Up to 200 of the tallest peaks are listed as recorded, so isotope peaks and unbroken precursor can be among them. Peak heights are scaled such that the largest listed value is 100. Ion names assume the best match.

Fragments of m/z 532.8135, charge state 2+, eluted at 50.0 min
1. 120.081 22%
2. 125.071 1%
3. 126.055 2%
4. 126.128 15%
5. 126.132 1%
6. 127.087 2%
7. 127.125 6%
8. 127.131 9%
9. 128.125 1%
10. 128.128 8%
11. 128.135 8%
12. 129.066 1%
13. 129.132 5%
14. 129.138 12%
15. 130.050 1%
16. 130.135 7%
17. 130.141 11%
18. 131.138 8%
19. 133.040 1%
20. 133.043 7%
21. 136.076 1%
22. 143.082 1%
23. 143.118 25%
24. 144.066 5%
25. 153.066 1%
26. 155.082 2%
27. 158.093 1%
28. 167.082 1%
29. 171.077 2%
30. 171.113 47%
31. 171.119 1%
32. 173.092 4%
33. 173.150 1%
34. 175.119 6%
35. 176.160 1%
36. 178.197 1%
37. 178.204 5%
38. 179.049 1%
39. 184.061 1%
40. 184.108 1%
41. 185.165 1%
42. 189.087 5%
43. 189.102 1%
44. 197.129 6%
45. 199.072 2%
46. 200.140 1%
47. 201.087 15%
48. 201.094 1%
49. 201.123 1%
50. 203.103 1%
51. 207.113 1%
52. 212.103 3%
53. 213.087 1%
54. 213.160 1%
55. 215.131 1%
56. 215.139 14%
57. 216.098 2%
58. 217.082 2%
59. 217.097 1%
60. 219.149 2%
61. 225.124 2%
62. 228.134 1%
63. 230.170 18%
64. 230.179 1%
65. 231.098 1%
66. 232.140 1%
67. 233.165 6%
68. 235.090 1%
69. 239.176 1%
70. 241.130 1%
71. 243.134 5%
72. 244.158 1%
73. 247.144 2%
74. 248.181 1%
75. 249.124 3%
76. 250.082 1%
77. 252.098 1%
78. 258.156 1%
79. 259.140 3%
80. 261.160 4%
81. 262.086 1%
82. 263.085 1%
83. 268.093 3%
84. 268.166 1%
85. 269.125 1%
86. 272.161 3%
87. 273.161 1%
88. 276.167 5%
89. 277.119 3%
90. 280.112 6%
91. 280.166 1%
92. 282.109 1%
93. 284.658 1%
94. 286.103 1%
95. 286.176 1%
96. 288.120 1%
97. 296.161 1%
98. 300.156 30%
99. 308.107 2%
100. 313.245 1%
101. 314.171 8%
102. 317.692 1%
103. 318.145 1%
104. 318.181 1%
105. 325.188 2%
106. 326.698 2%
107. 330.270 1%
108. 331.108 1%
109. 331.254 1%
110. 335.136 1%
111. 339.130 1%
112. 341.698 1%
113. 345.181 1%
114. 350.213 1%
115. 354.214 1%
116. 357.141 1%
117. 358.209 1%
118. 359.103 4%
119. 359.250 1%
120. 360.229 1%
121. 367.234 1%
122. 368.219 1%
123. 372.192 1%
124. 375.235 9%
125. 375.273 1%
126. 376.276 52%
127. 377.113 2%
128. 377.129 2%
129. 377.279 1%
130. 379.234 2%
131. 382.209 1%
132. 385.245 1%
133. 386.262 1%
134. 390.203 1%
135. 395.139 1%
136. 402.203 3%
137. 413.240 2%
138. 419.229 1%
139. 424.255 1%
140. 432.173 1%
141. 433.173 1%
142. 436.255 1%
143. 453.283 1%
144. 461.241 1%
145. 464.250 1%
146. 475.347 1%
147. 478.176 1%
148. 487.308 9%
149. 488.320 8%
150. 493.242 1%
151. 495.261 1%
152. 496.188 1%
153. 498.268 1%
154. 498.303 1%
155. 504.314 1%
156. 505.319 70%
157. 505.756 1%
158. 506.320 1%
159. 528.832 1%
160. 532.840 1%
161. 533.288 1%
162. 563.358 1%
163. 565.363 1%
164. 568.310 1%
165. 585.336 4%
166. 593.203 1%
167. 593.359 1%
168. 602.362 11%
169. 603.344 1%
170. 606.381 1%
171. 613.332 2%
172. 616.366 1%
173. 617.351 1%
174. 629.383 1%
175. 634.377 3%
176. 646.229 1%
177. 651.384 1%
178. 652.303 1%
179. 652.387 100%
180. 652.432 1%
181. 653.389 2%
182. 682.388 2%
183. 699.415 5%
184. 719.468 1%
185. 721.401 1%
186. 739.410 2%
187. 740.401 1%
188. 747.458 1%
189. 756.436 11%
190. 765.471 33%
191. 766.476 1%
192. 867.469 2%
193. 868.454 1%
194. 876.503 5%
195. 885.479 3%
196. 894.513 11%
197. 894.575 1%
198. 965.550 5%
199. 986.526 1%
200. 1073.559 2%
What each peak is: 376.276: y1; 505.319: y2; 652.387: y3; 765.471: y4; 894.513: y5; 965.550: y6; 171.113: b2; 300.156: b3; 413.240: b4; 359.250: y1-NH3; 487.308: y2-H2O; 634.377: y3-H2O; 747.458: y4-H2O; 876.503: y5-H2O; 143.118: a2; 272.161: a3; 385.245: a4; 173.092: internal-AE-CO; 201.087: internal-AE; 215.139: internal-EL-CO; 225.124: internal-EL-H2O; 233.165: internal-LF-CO; 243.134: internal-EL; 249.124: internal-FE-CO; 261.160: internal-LF; 277.119: internal-FE; 296.161: internal-AEL-H2O; 314.171: internal-AEL; 372.192: internal-ELF-H2O; 390.203: internal-ELF; 461.241: internal-AELF; 120.081: imm. F; 230.170: intact tag; 126.128: tag reporter; 126.132: tag reporter; 127.125: tag reporter; 127.131: tag reporter; 128.125: tag reporter; 128.128: tag reporter; 128.135: tag reporter; 129.132: tag reporter; 129.138: tag reporter; 130.135: tag reporter; 130.141: tag reporter; 131.138: tag reporter; 377.279: y1 13C; 506.320: y2 13C; 653.389: y3 13C; 766.476: y4 13C
Peptide call: VAELFEK(+229.16) (confidence 0.99)
Elemental formula: C47[13C]4H82N9[15N]O14; Calculated monoisotopic mass: 1063.6117 Da; Mass error: +0.7 ppm; Intensity explained: 72%; Bond coverage: 6 of 6; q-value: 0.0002; Source protein: Sorting nexin-5 (Snx5, Q9D8U8); Location: 269-275; Protein's organism: Mus musculus; Residues whose order the peaks leave open: none

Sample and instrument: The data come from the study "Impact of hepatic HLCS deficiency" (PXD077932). The sample derives from Mus musculus. Conditions of this sample: run type: fraction series; material: liver; genotype: Hlcs floxed; time: 24 h fasted; tmt mix: eGFP-injected control and iCre-injected Hlcs liver knockout; fraction: 13. Peptides were generated by digestion with trypsin. Peptides were fragmented with HCD and the spectra were recorded on Orbitrap Fusion Lumos.